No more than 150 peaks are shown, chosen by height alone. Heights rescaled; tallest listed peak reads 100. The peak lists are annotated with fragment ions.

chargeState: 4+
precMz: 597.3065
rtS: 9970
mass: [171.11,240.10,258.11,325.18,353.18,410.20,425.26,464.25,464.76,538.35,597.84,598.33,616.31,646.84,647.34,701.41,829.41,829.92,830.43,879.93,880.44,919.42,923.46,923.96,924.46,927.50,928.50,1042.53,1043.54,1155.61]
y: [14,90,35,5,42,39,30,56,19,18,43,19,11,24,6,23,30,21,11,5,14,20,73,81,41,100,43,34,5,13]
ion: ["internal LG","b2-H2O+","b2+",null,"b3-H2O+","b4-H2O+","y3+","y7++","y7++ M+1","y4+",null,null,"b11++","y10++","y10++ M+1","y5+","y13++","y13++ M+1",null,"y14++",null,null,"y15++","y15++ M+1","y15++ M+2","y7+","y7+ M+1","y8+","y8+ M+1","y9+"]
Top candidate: EQLGISTTTYHLDPEYLHIR, probability 0.99
Formula: C107H164N28O34 | Calculated monoisotopic mass: 2385.1965 Da | Matched intensity: 88% | Bonds covered: 11 of 19

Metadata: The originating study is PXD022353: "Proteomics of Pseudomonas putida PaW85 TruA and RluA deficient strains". Material from Pseudomonas putida KT2440 was analysed. Sample details: strain: PaW85 (KT2440 isogenic); material: whole cells; genotype: truA deletion; medium: M9 glucose + casamino acids; time: mid-log phase. The protease here was trypsin. Data acquired on LTQ Orbitrap XL.